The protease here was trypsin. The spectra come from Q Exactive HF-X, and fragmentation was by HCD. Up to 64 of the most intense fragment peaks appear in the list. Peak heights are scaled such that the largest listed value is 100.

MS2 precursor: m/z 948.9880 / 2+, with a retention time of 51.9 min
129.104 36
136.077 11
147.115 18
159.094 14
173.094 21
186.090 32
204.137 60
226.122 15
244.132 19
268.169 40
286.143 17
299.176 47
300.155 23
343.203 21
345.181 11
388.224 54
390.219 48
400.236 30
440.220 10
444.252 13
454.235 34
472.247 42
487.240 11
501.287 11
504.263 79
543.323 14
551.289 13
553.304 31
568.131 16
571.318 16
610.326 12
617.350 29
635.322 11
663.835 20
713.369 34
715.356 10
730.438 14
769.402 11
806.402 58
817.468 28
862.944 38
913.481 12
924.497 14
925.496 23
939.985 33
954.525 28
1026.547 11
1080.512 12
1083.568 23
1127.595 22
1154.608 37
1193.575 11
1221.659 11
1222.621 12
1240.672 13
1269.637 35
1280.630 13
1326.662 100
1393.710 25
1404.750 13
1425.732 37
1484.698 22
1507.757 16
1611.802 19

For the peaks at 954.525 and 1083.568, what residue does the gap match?
Observed difference: 129.043. Matching residue: glutamate (E). Residue mass: 129.043.

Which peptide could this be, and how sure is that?
ATIGEVGN[+0.9840]AEHSLINWGK
Confidence in the match: confident, 99%

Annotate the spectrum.
129.104: y(1)-H2O
147.115: y(1)
159.094: imm. W
173.094: b(2)
204.137: y(2)
268.169: b(3)-H2O
286.143: GEV internal
343.203: b(4)
390.219: y(3)
444.252: a(5)
454.235: b(5)-H2O
472.247: b(5)
487.240: y(4)-NH3
504.263: y(4)
543.323: a(6)
553.304: b(6)-H2O
571.318: b(6)
610.326: b(7)-H2O
617.350: y(5)
635.322: y(11)(2+)
663.835: y(12)(2+)
713.369: y(13)(2+)
730.438: y(6)
806.402: y(15)(2+)
817.468: y(7)
862.944: y(16)(2+)
939.985: parent-H2O(2+)
954.525: y(8)
1080.512: b(11)
1083.568: y(9)
1154.608: y(10)
1269.637: y(11)
1280.630: b(13)
1326.662: y(12)
1393.710: b(14)
1425.732: y(13)
1507.757: b(15)
1611.802: y(15)